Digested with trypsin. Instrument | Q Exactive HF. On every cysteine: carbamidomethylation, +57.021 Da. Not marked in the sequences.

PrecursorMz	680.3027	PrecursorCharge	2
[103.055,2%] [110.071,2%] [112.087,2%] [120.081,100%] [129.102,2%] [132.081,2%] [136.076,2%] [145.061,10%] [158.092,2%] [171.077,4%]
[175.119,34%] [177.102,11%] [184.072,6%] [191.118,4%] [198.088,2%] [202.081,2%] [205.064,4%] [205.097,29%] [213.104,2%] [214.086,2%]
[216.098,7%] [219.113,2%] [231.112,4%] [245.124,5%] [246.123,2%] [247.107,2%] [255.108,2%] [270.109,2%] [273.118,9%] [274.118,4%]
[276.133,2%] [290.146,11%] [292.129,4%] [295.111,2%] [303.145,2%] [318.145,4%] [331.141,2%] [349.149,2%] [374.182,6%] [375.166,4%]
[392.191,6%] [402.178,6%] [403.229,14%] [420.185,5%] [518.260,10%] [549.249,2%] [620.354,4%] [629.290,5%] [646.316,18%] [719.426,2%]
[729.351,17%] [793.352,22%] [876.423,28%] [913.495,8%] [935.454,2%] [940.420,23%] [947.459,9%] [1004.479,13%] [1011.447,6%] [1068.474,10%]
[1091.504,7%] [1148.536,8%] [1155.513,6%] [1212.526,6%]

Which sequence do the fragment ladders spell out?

The 2+ precursor ion, m/z 680.3027, has neutral mass 1358.591 Da.

y series, C-terminal residue first, counted from water plus a proton (19.018):
y1 175.119: +156.101 = R
y2 290.146: +115.027 = D
y3 403.229: +113.083 = L/I
y4 518.260: +115.031 = D
y5 646.316: +128.056 = Q
y6 793.352: +147.036 = M(+15.99)
y7 940.420: +147.068 = F
y8 1011.447: +71.027 = A
y9 1068.474: +57.027 = G
y10 1155.513: +87.039 = S
y11 1212.526: +57.013 = G
Delta (MH+ - last y): 147.07 = F

Beginning at a proton (1.007), read the b ions from the N-terminus:
b2 205.097: +204.090 = a gap consistent with F + G
b3 292.129: +87.032 = S
b4 349.149: +57.020 = G
b5 420.185: +71.036 = A

The matched sequence, FGSGAFM[+15.9949]QDIDR, has a theoretical mass of 1358.593 Da. Caveat: nothing in these steps tells L from I.

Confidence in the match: 99%
Assignments: R-NH3 immonium 112.087; F immonium 120.081; internal GS 145.061; y1-NH3 158.092; y1 175.119; a2 177.102; internal GSG-H2O 184.072; internal AF-CO 191.118; internal SGA-H2O 198.088; internal GSG 202.081; b2 205.097; internal SGA 216.098; internal AF 219.113; y2-NH3 273.118; b3-H2O 274.118; internal GAF 276.133; y2 290.146; b3 292.129; internal FM[+15.9949] 295.111; b4-H2O 331.141; b4 349.149; a5 392.191; b5-H2O 402.178; y3 403.229; b5 420.185; y4 518.260; b6-H2O 549.249; y5-NH3 629.290; y5 646.316; y6-CH4SO 729.351; y6 793.352; y7-CH4SO 876.423; y7 940.420; y8-CH4SO 947.459; y9-CH4SO 1004.479; y8 1011.447; y9 1068.474; y10-CH4SO 1091.504; y11-CH4SO 1148.536; y10 1155.513; y11 1212.526